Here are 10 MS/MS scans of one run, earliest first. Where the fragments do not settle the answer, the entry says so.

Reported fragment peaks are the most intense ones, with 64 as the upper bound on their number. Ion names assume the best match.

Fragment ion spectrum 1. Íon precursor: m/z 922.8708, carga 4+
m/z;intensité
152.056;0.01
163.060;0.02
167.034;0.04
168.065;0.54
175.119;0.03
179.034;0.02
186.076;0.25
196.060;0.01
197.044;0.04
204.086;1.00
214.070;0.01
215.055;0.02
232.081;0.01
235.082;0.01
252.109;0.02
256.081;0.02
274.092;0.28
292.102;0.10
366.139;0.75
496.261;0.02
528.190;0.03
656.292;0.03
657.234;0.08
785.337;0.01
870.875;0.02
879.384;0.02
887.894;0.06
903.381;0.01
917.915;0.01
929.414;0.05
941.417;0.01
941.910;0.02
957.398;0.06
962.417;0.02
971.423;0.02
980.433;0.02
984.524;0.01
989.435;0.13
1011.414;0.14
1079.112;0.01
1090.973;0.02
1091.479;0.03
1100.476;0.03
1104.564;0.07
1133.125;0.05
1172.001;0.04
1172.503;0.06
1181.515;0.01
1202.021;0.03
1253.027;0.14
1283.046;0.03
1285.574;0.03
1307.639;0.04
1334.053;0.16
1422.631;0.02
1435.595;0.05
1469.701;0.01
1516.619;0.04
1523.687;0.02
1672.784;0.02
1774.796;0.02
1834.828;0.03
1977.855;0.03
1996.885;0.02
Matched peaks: 175.119 y1, 496.261 y4, 656.292 y5, 785.337 y6, 1285.574 y11, 1422.631 y12, 1523.687 y13, 252.109 b2, 235.082 b2-NH3, 168.065 oxonium HexNAc-2H2O, 186.076 oxonium HexNAc-H2O, 204.086 oxonium HexNAc, 274.092 oxonium NeuAc-H2O, 292.102 oxonium NeuAc, 366.139 oxonium HexHexNAc, 528.190 oxonium Hex2HexNAc, 657.234 oxonium HexHexNAcNeuAc, 887.894 Y0++, 989.435 Y1++, 1090.973 Y2++, 1172.001 Y3++, 1253.027 Y4++, 1334.053 Y5++, 1774.796 Y0, 1977.855 Y1, 1091.479 Y2++ M+1, 1172.503 Y3++ M+1
Suggested sequence: N(+1913.68)HTHGAC(+57.02)LVEC(+57.02)PSHR
Conf.: high
Competing matches: none close

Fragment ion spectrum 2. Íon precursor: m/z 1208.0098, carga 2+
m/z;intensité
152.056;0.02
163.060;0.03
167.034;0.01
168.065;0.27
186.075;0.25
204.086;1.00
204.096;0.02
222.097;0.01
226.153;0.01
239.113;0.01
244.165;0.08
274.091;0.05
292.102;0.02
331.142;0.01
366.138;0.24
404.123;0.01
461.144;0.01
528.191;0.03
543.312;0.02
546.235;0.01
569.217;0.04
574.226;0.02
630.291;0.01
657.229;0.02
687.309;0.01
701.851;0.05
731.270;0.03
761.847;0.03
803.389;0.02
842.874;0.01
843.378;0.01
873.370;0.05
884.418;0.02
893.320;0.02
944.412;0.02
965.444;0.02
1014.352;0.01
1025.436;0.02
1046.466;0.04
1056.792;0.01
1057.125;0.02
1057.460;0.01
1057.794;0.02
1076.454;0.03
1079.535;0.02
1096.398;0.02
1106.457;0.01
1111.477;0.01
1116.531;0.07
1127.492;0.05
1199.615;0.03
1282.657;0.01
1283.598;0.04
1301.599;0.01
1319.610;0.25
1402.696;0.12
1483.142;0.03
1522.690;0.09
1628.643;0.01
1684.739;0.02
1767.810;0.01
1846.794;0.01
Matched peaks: 244.165 y2, 543.312 y5, 404.123 b3, 461.144 b4, 574.226 b5, 687.309 b6, 873.370 b8, 226.153 y2-H2O, 546.235 a5, 168.065 oxonium HexNAc-2H2O, 186.075 oxonium HexNAc-H2O, 204.086 oxonium HexNAc, 366.138 oxonium HexHexNAc, 528.191 oxonium Hex2HexNAc, 761.847 Y2++, 842.874 Y3++, 1116.531 Y0, 1319.610 Y1, 1522.690 Y2, 1684.739 Y3, 1846.794 Y4, 331.142 int(C(+57.02)GI), 843.378 Y3++ M+1
Suggested sequence: NEC(+57.02)GILADPK carrying about 1298 Da of N-glycan of unsettled composition
Conf.: high
Competing matches: none close

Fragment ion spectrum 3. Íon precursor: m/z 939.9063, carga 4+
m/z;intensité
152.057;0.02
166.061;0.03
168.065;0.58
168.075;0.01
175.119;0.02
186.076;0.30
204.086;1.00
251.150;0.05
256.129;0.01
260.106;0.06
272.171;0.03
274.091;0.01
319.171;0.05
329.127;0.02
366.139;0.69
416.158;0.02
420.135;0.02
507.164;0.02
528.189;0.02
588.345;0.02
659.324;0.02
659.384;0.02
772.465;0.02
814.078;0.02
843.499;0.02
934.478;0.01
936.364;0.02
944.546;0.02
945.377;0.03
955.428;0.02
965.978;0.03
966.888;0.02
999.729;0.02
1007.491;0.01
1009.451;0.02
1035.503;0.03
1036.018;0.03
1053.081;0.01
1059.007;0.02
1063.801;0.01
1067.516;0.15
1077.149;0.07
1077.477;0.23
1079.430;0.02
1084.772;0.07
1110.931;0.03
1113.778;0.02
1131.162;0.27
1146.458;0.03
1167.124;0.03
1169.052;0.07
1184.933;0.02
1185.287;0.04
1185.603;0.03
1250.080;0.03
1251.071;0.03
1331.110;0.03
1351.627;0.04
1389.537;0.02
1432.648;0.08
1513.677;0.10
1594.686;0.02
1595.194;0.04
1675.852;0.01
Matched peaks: 175.119 y1, 272.171 y2, 588.345 y5, 659.384 y6, 772.465 y7, 843.499 y8, 944.546 y9, 251.150 b2, 1513.677 b14-H2O, 168.065 oxonium HexNAc-2H2O, 186.076 oxonium HexNAc-H2O, 204.086 oxonium HexNAc, 366.139 oxonium HexHexNAc, 528.189 oxonium Hex2HexNAc, 965.978 Y0++, 1067.516 Y1++, 1169.052 Y2++, 1250.080 Y3++, 1331.110 Y4++
Suggested sequence: IHM(+15.99)DC(+57.02)SN(+1825.66)LTALATSKPR
Conf.: high
Competing matches: none close

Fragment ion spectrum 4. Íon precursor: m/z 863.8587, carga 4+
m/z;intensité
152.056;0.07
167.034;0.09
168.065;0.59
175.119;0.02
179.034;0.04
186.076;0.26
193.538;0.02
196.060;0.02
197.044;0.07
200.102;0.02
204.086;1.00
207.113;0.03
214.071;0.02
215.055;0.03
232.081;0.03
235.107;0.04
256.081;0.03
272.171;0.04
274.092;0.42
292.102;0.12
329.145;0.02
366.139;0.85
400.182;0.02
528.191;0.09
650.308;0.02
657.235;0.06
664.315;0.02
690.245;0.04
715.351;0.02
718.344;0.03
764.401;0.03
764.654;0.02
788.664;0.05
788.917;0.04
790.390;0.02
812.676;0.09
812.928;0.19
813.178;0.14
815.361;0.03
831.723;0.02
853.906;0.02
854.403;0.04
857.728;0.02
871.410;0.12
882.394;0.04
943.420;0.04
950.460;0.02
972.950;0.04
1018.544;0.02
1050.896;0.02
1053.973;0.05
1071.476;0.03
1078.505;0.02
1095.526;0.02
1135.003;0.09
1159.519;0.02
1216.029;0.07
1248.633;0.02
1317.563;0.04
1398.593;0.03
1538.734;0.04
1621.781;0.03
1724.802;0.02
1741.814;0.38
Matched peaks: 175.119 y1, 235.107 b2, 664.315 b6, 207.113 a2, 168.065 oxonium HexNAc-2H2O, 186.076 oxonium HexNAc-H2O, 204.086 oxonium HexNAc, 274.092 oxonium NeuAc-H2O, 292.102 oxonium NeuAc, 366.139 oxonium HexHexNAc, 528.191 oxonium Hex2HexNAc, 657.235 oxonium HexHexNAcNeuAc, 871.410 Y1++, 972.950 Y2++, 1053.973 Y3++, 1135.003 Y4++, 1216.029 Y5++, 1538.734 Y0, 1741.814 Y1
Suggested sequence: AYVC(+57.02)GIQNSVSAN(+1913.68)R
Conf.: high
Competing matches: none close

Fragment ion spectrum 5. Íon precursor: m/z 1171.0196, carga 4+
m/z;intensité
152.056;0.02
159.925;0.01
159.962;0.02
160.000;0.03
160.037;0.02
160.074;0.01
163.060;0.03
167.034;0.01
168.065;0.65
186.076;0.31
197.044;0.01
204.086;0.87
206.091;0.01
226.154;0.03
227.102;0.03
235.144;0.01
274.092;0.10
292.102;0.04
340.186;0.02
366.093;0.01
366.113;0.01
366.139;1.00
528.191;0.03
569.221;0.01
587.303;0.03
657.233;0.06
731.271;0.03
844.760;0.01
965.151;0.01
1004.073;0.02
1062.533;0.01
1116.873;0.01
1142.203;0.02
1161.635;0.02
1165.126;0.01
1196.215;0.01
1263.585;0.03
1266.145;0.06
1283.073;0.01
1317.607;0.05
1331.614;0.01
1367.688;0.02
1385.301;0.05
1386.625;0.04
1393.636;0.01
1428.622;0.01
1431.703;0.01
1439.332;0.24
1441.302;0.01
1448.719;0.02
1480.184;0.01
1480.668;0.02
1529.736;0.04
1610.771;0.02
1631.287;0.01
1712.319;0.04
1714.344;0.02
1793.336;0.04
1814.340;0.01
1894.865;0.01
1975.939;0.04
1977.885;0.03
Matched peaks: none
Suggested sequence: none found

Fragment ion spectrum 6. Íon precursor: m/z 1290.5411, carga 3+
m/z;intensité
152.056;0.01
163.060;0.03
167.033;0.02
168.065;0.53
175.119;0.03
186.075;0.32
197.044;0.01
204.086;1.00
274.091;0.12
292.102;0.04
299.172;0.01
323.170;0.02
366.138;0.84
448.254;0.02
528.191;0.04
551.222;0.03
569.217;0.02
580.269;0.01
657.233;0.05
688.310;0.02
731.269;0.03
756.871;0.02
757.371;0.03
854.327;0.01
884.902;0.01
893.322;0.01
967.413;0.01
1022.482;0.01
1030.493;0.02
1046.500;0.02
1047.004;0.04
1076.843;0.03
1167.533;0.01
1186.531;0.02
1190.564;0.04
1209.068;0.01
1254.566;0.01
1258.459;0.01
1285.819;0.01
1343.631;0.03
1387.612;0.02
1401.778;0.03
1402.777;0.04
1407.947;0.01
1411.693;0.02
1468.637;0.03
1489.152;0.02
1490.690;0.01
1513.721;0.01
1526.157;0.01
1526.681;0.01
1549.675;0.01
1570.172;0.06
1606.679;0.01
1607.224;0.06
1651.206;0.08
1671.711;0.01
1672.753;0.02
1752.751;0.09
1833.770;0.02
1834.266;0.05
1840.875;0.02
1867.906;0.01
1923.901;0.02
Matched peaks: 175.119 y1, 551.222 y4, 854.327 y7, 967.413 y8, 1167.533 y10, 1254.566 y11, 168.065 oxonium HexNAc-2H2O, 186.075 oxonium HexNAc-H2O, 204.086 oxonium HexNAc, 366.138 oxonium HexHexNAc, 528.191 oxonium Hex2HexNAc, 1022.482 Y1++, 1840.875 Y0
Suggested sequence: YLPVNSSLLTSDC(+57.02)SER with an N-glycan of about 2029 Da, composition not settled
Conf.: high
Competing matches: none close

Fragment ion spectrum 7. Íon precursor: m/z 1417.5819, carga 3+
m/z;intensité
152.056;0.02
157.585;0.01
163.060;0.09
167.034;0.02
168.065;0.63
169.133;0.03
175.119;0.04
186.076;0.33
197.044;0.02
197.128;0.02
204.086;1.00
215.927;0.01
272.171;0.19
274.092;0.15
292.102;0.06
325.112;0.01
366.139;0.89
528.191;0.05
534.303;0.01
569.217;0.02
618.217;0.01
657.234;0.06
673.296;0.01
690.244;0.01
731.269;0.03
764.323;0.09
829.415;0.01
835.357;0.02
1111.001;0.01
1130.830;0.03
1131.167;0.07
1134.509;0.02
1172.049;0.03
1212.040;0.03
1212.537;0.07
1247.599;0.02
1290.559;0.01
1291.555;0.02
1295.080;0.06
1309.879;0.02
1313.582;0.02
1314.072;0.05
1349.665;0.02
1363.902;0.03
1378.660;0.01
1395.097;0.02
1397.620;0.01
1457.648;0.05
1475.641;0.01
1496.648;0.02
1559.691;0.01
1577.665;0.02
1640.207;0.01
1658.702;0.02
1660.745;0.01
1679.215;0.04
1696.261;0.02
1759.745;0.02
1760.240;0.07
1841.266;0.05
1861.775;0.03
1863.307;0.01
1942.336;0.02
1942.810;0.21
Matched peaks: 764.323 y7, 835.357 y8, 1134.509 y11, 1247.599 y12, 292.102 b3-H2O, 168.065 oxonium HexNAc-2H2O, 186.076 oxonium HexNAc-H2O, 204.086 oxonium HexNAc, 366.139 oxonium HexHexNAc, 528.191 oxonium Hex2HexNAc, 1212.040 Y1++, 1313.582 Y2++, 1475.641 Y4++, 618.217 int(PC(+57.02)GSTD), 1212.537 Y1++ M+1
Suggested sequence: GDHNDSYALLGELAPC(+57.02)GSTDK with an N-glycan of about 2029 Da, composition not settled, taking the precursor as the M+2 isotope peak
Conf.: high
Competing matches: none close

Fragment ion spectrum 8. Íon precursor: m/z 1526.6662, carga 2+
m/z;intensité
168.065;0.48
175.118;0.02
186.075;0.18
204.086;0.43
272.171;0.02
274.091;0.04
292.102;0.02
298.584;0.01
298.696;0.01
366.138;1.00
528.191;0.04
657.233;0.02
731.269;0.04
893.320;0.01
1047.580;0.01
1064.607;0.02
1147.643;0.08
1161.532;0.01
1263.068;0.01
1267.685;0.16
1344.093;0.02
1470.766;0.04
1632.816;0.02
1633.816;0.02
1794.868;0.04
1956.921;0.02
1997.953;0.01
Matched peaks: none
Suggested sequence: unknown

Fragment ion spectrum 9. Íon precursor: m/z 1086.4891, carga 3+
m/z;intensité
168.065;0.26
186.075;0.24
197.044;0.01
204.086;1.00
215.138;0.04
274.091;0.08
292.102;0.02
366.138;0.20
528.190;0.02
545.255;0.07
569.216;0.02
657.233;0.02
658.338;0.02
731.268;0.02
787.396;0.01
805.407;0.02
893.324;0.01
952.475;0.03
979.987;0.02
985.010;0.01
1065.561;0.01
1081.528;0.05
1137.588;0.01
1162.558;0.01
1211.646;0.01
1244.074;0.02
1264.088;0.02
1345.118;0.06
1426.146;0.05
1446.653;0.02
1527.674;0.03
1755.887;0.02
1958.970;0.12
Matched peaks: 545.255 y5, 658.338 y6, 805.407 y7, 952.475 y8, 1065.561 y9, 1211.646 b11, 787.396 b8-NH3, 1081.528 b10-NH3, 168.065 oxonium HexNAc-2H2O, 186.075 oxonium HexNAc-H2O, 204.086 oxonium HexNAc, 366.138 oxonium HexHexNAc, 528.190 oxonium Hex2HexNAc, 979.987 Y1++, 1162.558 Y3++, 1755.887 Y0, 1958.970 Y1
Suggested sequence: YLGNATAIFFLPDEGK, glycosylated (about 1502 Da of glycan, composition uncertain)
Conf.: high
Competing matches: none close

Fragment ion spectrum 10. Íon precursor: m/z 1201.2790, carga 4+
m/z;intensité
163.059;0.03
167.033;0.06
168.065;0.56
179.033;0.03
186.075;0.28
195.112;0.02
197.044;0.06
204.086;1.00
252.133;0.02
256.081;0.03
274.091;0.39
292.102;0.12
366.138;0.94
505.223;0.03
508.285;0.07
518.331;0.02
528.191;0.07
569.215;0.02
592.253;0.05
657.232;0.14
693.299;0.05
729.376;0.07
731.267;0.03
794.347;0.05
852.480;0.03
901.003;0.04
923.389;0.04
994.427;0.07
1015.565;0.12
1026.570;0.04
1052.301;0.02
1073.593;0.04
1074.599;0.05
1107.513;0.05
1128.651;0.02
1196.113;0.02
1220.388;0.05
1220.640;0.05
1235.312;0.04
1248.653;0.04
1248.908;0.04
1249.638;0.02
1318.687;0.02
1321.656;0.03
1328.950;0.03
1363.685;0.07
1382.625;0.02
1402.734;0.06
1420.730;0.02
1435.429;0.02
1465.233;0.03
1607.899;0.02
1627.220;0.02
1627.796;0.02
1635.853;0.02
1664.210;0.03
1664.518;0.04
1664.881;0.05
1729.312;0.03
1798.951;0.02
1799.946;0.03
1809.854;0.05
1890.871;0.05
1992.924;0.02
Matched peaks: none
Suggested sequence: no peptide assigned

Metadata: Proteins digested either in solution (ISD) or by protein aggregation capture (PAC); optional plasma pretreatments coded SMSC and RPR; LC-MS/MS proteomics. Digestion was done with trypsin. Ions fragmented via HCD.